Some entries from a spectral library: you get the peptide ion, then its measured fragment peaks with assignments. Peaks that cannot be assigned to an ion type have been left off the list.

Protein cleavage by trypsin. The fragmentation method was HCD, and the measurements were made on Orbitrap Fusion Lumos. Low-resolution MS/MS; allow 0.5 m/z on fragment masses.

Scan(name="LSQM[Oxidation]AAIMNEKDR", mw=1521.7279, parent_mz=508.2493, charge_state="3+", masses=np.array([598.0,705.5,792.4,524.5,173.1,201.2,661.4,976.5,175.1,489.0,547.4,1047.6,396.8,311.2,905.5]), heights=np.array([100,90,85,85,74,55,54,50,46,44,41,38,35,34,32]), label=["y10(2+)","y12(2+)","y6","y9(2+)","a2","b2","y5","b9 or y8","y1","y8(2+) or b9(2+)","y4 or b5","y9","y6(2+)","b3-H2O","y7"])
ID confidence: 0.99